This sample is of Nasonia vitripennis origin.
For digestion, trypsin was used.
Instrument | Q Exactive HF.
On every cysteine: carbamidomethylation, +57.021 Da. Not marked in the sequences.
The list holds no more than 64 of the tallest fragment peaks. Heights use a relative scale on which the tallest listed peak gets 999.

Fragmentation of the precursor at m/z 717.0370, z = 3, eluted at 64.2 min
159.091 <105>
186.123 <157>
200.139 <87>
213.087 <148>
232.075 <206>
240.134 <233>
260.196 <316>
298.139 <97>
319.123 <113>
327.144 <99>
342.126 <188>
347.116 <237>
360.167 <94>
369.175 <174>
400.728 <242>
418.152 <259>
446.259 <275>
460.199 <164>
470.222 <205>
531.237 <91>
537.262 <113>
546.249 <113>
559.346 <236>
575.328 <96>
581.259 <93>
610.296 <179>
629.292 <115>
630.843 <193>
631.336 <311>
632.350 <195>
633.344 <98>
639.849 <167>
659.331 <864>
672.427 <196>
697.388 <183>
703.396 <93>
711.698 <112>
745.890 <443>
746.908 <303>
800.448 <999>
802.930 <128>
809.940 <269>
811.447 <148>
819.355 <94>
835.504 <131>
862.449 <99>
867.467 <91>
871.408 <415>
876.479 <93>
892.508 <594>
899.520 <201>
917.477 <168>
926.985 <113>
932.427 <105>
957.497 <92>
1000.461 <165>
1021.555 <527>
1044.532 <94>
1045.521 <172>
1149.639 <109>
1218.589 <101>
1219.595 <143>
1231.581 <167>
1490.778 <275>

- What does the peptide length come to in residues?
  A total of 18 residues.

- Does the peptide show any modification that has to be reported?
  Negative.

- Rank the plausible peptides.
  {"KACWIPDEKEGYLLGEIK": "99%"}

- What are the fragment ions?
  imm W 159.091; b2 200.139; int(PD) 213.087; int(AC) 232.075; y2 260.196; int(CW-CO) 319.123; int(CW) 347.116; b3 360.167; int(ACW) 418.152; y4 446.259; int(CWI) 460.199; int(PDEK) 470.222; int(ACWI) 531.237; b4 546.249; y5 559.346; y10^2 575.328; b10^2 629.292; y11-H2O^2 630.843; y11-NH3^2 631.336; y11^2 639.849; b5 659.331; y6 672.427; y13^2 745.890; y7 835.504; b7 871.408; y8 892.508; b8 1000.461; y9 1021.555; y10 1149.639; y13 1490.778

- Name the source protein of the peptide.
  Myosin heavy chain, muscle (A0A7M7PYU5), residues 36 to 53 (other genes whose proteins hold it: 28).

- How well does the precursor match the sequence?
  The mass error is -1.6 ppm, as the calculated m/z is 717.0381.

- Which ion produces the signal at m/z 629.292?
  The annotation at m/z 629.292 is b10^2, which stands for the first 10 residues (KACWIPDEKE), charge 2+.